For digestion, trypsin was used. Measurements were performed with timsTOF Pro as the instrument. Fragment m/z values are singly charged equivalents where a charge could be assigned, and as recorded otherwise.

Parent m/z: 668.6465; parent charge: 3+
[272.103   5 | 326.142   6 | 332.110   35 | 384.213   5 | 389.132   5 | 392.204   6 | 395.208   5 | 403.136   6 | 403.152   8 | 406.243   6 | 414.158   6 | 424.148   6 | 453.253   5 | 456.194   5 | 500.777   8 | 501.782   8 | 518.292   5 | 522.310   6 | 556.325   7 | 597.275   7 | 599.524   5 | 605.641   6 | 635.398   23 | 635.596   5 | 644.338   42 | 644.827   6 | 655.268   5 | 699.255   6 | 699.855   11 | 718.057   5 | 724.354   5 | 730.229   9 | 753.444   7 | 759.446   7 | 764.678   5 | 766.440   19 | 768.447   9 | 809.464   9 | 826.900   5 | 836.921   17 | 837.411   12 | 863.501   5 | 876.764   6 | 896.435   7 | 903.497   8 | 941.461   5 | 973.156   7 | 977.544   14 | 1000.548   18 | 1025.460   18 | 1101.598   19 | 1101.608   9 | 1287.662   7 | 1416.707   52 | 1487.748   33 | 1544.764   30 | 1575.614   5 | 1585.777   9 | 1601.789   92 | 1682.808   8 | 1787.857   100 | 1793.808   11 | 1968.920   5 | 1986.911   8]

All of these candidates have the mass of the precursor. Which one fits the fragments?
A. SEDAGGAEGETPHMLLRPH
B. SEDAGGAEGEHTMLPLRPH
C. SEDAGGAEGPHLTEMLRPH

A (SEDAGGAEGETPHMLLRPH). Number of matched b and y ions: 17 for A, 13 for B and 11 for C.

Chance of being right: 0.99
Peak assignments: y_17 at 1787.857, y_15 at 1601.789, y_12 at 1416.707, y_11++ at 644.338, b_3 at 332.110, y_13 at 1487.748, y_14 at 1544.764, y_5 at 635.398, y_6 at 766.440, y_9 at 1101.598, y_8 at 1000.548, y_16++ at 836.921, y_12-H2O++ at 699.855, y_7 at 903.497, b_4 at 403.152, y_8++ at 500.777, y_11 at 1287.662, b_8-H2O at 699.255, y_3-NH3 at 392.204, y_4 at 522.310